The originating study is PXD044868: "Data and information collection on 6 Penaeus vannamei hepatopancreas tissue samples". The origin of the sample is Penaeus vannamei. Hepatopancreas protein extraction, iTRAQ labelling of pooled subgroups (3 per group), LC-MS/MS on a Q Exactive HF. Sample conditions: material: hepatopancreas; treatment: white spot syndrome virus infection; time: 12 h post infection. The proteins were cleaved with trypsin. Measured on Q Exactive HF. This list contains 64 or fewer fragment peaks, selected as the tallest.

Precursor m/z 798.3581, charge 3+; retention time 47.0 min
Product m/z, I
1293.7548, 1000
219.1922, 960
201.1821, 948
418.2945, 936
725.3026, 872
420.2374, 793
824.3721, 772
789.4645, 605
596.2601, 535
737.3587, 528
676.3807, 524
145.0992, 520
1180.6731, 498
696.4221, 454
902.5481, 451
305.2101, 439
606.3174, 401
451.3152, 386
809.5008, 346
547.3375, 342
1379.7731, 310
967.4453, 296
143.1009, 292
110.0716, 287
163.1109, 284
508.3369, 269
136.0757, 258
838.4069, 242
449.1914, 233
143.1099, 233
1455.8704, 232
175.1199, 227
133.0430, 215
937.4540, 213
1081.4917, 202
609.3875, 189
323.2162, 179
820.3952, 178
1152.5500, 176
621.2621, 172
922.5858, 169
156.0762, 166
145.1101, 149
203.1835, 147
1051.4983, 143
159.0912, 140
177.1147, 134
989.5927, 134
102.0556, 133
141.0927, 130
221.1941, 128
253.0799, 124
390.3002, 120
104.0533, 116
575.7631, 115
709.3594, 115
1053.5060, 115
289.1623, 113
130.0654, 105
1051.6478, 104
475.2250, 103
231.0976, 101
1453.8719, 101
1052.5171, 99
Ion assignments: y1 +R 175.1199, y2 +N 289.1623, y3 +C[+57.0215] 449.1914, y4 +F 596.2601, y5 +E 725.3026, y6 +V 824.3721, y7 +L 937.4540, y8 +N 1051.4983, y9 +T 1152.5500, b1 +[+304.2054]-D 420.2374, b2 +W 606.3174, b3 +M 737.3587, b4 +T 838.4069, b5 +E 967.4453, b6 +N 1081.4917, b4-H2O 820.3952, a3 709.3594, Imm-E 102.0556, Imm-M 104.0533, Imm-C(cam) 133.0430, Imm-W 159.0912, tag ion 305.2101
ID: [+304.2054]-DWMTENC[+57.0215]TNLVEFC[+57.0215]NR [0.99]
Modified residues: an iTRAQ 8-plex tag on the N-terminus, carbamidomethylation on C7 and carbamidomethylation on C14
Elemental formula: C93[13C]7H153N28[15N]O33S3
Monoisotopic mass: 2392.0553 Da
Precursor error: -1.2 ppm
Intensity explained: 35%
Bonds covered: 15 of 15
Protein: Failed axon connections (C7M84_024465, A0A3R7SYW9)
Location: 238-253
Protein's organism: Penaeus vannamei
Order not shown by the fragments: none